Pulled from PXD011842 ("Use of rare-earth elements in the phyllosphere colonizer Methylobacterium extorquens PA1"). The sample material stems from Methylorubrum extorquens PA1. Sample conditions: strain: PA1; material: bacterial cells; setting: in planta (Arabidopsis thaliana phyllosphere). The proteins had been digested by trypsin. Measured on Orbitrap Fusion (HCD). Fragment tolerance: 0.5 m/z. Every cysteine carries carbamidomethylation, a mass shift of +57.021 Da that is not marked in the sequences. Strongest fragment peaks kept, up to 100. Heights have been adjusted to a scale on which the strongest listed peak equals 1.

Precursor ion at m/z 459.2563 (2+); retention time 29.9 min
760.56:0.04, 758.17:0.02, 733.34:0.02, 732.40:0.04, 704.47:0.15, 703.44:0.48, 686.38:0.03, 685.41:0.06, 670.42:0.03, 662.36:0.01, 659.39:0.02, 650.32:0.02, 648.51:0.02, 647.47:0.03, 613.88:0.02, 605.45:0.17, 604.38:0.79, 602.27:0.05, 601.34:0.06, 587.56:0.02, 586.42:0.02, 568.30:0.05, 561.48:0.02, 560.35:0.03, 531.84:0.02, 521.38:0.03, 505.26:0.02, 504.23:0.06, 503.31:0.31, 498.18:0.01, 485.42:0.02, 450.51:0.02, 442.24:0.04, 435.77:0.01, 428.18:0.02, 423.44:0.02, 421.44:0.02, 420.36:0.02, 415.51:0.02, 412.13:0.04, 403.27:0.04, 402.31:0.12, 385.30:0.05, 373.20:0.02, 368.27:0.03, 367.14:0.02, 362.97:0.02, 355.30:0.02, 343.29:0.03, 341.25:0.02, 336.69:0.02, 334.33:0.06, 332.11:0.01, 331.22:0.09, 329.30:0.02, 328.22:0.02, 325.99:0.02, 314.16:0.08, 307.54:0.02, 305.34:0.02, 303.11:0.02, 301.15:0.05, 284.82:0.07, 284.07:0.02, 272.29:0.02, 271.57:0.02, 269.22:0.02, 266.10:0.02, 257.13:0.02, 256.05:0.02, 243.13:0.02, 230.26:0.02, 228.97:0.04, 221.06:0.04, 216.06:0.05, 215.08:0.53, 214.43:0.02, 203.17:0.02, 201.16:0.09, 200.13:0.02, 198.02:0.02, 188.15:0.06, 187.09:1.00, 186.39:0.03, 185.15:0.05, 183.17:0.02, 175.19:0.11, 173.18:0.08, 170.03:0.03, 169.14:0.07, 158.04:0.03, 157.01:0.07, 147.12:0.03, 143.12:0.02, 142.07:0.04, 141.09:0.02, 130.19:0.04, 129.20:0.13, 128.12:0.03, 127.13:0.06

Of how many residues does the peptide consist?
Peptide length = 9 residues.

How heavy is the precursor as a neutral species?
The m/z less the proton mass (1.00728), all multiplied by 2, is 916.498 Da.

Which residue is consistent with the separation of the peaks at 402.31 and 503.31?
Difference 101.00, in line with threonine (T) (residue mass 101.05).

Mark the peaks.
  175.19 y1
  187.09 a2
  215.08 b2
  257.13 y2-NH3
  314.16 b3
  331.22 y3
  402.31 y4
  403.27 y4 M+1
  503.31 y5
  504.23 y5 M+1
  586.42 y6-H2O
  604.38 y6
  605.45 y6 M+1
  685.41 y7-H2O
  703.44 y7
  704.47 y7 M+1

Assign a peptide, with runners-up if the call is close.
{"DVVTTAGVR": "very high"}

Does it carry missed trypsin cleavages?
Missed cleavages: none.

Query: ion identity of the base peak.
The ion a2 gives the peak at m/z 187.09; it corresponds to the first 2 residues (DV), charge 1+, minus CO.

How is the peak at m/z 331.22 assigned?
m/z 331.22, ion y3, the last 3 residues (GVR), charge 1+.